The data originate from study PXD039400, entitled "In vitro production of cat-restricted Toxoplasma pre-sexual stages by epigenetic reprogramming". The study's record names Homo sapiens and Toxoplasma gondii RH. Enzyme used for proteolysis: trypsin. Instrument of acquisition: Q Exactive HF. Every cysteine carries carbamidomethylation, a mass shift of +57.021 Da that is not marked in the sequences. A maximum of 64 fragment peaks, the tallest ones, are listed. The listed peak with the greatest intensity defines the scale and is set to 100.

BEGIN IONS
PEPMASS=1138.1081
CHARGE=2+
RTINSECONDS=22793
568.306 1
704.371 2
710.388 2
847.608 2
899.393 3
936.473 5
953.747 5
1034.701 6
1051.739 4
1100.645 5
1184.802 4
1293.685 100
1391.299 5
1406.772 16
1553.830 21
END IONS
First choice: SSVLYTAFLPFLPEFLSTSR
Chance of being right: 90%
Next best: n/a
Modifications: none
Elemental formula: C109H163N23O30
Monoisotopic mass: 2274.1936 Da
Precursor mass error: +3.5 ppm
Matched intensity: 81%
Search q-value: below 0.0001
Neutral mass: 2274.202 Da
Residues whose order the peaks leave open: S1-A7, P10-L12, P13-E14, F15-R20
Peak identities:
b7-18	704.371
y6	710.388
y8	936.473
y11	1293.685
y12	1406.772
y13	1553.830